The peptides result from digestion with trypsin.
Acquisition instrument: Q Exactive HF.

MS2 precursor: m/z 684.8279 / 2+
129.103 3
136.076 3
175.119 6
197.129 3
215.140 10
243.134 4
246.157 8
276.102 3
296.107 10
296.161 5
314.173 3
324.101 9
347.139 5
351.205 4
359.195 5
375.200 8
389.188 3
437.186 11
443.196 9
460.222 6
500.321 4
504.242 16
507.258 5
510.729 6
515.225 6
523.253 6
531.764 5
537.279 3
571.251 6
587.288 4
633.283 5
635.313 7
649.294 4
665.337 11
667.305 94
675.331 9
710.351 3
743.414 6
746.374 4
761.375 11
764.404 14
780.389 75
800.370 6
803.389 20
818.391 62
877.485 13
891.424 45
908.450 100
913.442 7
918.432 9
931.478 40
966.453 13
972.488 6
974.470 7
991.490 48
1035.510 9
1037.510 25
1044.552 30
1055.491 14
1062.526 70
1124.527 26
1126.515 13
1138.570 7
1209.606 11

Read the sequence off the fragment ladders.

Precursor: m/z 684.8279; charge: 2+; neutral mass: 1367.641 Da.

Beginning at water plus a proton (19.018), read the y ions from the C-terminus:
y1 175.119: +156.101 = R
y2 246.157: +71.038 = A
y3 375.200: +129.043 = E
y4 504.242: +129.042 = E
y5 667.305: +163.063 = Y
y6 780.389: +113.084 = L/I
y7 908.450: +128.061 = Q
y8 1055.491: +147.041 = M(+15.99)
y9 1126.515: +71.024 = A
Gap between the last y ion and the whole peptide (MH+): 242.13 = a gap that may be E + L/I, or K + N (this step gives no order)

The b-ion series, read from the N-terminus, with a start of 1.007 (one proton):
b2 243.134: +242.127 = a gap that may be E + L/I, or K + N (this step gives no order)
b3 314.173: +71.039 = A

Combined: <gap 242.127>AM[Oxidation]QLYEEAR. These steps give only the mass of each gap. L stands for leucine or isoleucine, which have the same mass.

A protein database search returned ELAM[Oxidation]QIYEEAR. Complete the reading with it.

242.127 Da is EL, whose residues add up to 242.127.
Its calculated mass is 1367.639 Da, and the precursor gives 1367.641.

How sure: 0.99
Fragment annotation: 175.12 (y(1)), 246.16 (y(2)), 375.20 (y(3)), 504.24 (y(4)), 667.31 (y(5)), 780.39 (y(6)), 908.45 (y(7)), 1055.49 (y(8)), 1126.52 (y(9)), 243.13 (b(2)), 314.17 (b(3)), 649.29 (y(5)-H2O), 891.42 (y(7)-NH3), 991.49 (y(8)-CH4SO), 1062.53 (y(9)-CH4SO), 296.16 (b(3)-H2O), 443.20 (b(4)-H2O), 571.25 (b(5)-H2O), 215.14 (a(2)), 276.10 (internal M[Oxidation]Q), 347.14 (internal AM[Oxidation]Q), 389.19 (internal M[Oxidation]QI), 460.22 (internal LAM[Oxidation]Q), 136.08 (immonium Y)